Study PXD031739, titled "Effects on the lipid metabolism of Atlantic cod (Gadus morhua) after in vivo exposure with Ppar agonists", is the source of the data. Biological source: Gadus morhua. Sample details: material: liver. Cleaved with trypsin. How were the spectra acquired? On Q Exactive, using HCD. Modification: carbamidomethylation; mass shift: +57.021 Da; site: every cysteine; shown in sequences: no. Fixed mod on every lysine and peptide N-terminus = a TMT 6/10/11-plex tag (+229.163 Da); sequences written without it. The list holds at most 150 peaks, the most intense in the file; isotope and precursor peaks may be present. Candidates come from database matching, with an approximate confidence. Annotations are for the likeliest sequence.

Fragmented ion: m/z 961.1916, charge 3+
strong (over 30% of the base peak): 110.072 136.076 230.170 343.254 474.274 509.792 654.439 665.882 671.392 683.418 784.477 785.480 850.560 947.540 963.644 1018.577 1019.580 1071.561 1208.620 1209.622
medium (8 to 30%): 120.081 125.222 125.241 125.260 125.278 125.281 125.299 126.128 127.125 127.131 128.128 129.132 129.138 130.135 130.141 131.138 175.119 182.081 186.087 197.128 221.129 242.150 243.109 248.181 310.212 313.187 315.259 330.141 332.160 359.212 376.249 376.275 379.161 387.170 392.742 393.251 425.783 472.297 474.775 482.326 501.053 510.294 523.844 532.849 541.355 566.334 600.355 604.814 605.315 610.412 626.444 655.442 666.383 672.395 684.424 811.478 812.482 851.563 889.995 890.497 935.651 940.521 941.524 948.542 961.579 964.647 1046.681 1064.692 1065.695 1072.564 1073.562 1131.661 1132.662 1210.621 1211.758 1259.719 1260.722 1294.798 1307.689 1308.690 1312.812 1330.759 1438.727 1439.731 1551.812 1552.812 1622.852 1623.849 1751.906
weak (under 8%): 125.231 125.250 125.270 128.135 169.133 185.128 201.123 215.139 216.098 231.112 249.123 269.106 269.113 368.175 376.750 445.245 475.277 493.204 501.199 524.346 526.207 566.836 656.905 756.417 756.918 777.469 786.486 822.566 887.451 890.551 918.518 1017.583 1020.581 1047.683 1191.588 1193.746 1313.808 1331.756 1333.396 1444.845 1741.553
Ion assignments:
mz,ion
175.12,y1
683.42,y6
811.48,y7
940.52,y8
1071.56,y9
1208.62,y10
604.81,y10(2+)
1307.69,y11
1438.73,y12
1551.81,y13
1622.85,y14
359.21,b1
472.30,b2
600.36,b3
671.39,b4
784.48,b5
947.54,b6
1018.58,b7
1131.66,b8
1259.72,b9
1330.76,b10
1191.59,y10-NH3
313.19,LQA internal
368.18,MVH internal
526.21,HMEQ internal
110.07,immonium H
136.08,immonium Y
230.17,whole tag
126.13,reporter
127.13,reporter
127.13,reporter
128.13,reporter
128.14,reporter
129.13,reporter
129.14,reporter
130.14,reporter
130.14,reporter
131.14,reporter
605.32,y10(2+) M+1
672.40,b4 M+1
684.42,y6 M+1
785.48,b5 M+1
786.49,b5 M+2
812.48,y7 M+1
941.52,y8 M+1
948.54,b6 M+1
1019.58,b7 M+1
1020.58,b7 M+2
1072.56,y9 M+1
1073.56,y9 M+2
1132.66,b8 M+1
1209.62,y10 M+1
1210.62,y10 M+2
1260.72,b9 M+1
1308.69,y11 M+1
1331.76,b10 M+1
1439.73,y12 M+1
1552.81,y13 M+1
1623.85,y14 M+1
Putative IDs:
1. ELQALYALQALMVHMEQPANLLR 99%
Calculated mass: 2880.5557 Da
Mass error: -0.9 ppm
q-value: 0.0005
Source protein: Eukaryotic translation initiation factor 4 gamma 1-like (eif4g1a, A0A8C5CHW4)
Position in protein: 1763-1785
Residues the ladder does not order: P18-L22